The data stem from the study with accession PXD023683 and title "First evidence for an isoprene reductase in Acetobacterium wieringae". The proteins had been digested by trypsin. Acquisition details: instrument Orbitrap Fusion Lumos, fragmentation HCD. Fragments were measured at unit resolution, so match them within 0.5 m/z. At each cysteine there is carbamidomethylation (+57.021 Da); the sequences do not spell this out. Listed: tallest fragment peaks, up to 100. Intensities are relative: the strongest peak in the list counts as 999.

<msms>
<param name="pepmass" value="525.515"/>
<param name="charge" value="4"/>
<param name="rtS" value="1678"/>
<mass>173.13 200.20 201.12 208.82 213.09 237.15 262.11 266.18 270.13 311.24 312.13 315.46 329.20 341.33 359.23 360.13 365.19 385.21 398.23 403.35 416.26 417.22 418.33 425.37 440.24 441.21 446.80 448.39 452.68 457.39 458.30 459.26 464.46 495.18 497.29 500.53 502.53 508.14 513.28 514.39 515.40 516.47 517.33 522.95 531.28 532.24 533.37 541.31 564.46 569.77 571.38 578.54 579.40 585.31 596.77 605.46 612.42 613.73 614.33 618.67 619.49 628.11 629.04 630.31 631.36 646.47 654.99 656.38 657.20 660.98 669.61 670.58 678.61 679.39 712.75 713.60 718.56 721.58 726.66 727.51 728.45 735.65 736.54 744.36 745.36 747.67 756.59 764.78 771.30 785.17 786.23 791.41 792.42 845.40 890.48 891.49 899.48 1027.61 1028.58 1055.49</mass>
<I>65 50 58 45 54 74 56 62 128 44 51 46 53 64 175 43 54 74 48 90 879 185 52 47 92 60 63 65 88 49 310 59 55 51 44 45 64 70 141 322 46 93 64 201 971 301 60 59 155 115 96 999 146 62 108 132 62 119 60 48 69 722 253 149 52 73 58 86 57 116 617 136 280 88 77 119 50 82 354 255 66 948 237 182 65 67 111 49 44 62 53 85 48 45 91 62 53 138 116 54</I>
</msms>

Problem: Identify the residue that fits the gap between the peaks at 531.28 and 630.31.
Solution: Difference 99.03, in line with valine (V) (residue mass 99.07).

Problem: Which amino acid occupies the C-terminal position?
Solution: K, that is, lysine.

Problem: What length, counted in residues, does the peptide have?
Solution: 19 residues in total.

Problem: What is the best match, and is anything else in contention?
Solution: KAEELGYVHQVTNVDGPDK
Match probability: 0.99

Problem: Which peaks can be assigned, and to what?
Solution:
ion	m/z
b2	200.20
y2	262.11
b3-H2O	311.24
b3	329.20
y3	359.23
y3 iso1	360.13
y4	416.26
y4 iso1	417.22
b4-H2O	440.24
b12+++	452.68
b4	458.30
b4 iso1	459.26
y5-H2O	513.28
b9++	514.39
y5	531.28
y5 iso1	532.24
b10-NH3++ or b10-H2O++	569.77
b5	571.38
b10++	578.54
y11++	605.46
b11++	628.11
y6	630.31
y6 iso1	631.36
y12++	654.99
b12-H2O++	669.61
b12++	678.61
b13++	735.65
y7	744.36
y7 iso1	745.36
b7	791.41
b7 iso1	792.42
y8	845.40
b8	890.48
b8 iso1	891.49
b9	1027.61

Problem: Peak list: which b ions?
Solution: b2, b3, b4, b5, b7, b8, b9, b10, b11, b12 and b13.

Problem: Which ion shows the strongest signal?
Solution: m/z 578.54 is b10++: the first 10 residues (KAEELGYVHQ), charge 2+.